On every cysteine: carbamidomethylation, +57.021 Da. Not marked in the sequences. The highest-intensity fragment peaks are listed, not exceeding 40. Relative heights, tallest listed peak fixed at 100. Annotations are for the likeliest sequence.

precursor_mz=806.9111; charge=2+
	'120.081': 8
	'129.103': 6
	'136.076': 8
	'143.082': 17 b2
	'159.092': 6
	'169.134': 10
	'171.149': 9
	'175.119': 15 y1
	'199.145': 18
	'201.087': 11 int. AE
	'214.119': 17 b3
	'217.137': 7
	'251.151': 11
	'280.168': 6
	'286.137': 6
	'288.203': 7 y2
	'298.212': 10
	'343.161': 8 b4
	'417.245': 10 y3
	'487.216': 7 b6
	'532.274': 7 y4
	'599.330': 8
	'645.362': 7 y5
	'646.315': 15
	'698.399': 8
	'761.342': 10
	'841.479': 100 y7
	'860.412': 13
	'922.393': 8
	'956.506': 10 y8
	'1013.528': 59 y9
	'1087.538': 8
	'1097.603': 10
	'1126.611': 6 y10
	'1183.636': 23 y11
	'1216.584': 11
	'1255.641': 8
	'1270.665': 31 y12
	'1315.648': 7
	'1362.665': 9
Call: AAAESGIGDPVLDELR, confident
Chemical formula: C68H113N19O26
Theoretical neutral mass: 1611.8104 Da
Protein's organism: Streptomyces rimosus
Precursor neutral mass: 1611.808 Da
Residues the ladder does not order: P10-V11

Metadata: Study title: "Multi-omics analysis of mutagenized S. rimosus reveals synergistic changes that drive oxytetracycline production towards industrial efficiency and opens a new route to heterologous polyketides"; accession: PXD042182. This sample is of Streptomyces rimosus subsp. rimosus origin. Proteins were digested with trypsin. Mass spectrometer: Q Exactive HF. Where isotope peaks gave a fragment's charge, it was converted to its singly charged m/z.